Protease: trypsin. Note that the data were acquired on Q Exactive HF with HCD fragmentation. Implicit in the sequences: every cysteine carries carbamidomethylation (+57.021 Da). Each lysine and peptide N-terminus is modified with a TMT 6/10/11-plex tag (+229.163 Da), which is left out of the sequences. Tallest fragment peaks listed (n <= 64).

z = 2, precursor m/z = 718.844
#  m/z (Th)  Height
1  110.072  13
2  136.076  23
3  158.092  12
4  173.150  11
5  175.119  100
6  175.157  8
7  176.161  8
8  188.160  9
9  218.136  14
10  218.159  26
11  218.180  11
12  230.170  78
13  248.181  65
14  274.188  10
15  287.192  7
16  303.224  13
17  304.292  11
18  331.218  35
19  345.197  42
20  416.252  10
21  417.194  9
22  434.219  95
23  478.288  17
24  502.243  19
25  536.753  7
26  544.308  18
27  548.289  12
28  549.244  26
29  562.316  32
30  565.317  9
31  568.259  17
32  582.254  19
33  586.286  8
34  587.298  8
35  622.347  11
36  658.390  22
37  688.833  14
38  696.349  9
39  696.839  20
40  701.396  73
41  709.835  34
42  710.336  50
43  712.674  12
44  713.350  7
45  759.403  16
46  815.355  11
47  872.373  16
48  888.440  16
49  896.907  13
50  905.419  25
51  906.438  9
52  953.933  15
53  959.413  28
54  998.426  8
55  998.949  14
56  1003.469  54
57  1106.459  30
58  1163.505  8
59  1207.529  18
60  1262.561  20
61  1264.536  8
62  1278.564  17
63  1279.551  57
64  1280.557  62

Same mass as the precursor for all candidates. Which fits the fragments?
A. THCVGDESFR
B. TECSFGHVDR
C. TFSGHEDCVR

Best fit: C
Count the b and y ions that match: 4 for A, 4 for B and 19 for C.

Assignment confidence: confident
Peak labels:
110.072  imm H
158.092  y1-NH3+
175.119  y1+
230.170  intact tag
274.188  y2+
303.224  a1+
331.218  b1+
417.194  y3-NH3+
434.219  y3+
478.288  b2+
502.243  b7++
549.244  y4+
565.317  b3+
582.254  b8++
622.347  b4+
709.835  parent-H2O++
710.336  parent-NH3++
759.403  b5+
815.355  y6+
872.373  y7+
888.440  b6+
959.413  y8+
1003.469  b7+
1106.459  y9+
1163.505  b8+
1262.561  b9+